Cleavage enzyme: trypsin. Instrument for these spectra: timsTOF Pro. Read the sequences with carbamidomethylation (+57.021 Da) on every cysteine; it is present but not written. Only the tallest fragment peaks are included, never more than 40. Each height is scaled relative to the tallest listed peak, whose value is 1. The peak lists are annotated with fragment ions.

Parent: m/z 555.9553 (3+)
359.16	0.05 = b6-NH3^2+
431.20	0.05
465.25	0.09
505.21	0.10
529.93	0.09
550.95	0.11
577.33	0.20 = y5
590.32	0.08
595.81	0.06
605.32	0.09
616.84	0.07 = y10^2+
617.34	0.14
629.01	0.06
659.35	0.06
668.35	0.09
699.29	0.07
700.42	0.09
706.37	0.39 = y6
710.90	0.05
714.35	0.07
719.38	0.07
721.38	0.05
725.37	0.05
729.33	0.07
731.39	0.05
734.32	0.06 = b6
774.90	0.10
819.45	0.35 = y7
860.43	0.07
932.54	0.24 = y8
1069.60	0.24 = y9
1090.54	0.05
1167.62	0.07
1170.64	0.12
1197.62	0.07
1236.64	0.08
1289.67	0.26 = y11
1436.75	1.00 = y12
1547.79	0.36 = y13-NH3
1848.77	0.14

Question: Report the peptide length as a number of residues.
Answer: Length: 14 residues.

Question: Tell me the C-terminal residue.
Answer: T = threonine.

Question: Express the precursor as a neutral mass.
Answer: 1664.844 Da, obtained as 3 × (m/z − 1.00728).

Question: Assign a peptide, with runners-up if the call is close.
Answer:
* TQFGYHLLEITSRT (high, 99%)

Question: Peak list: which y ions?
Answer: y5, y6, y7, y8, y9, y10, y11 and y12.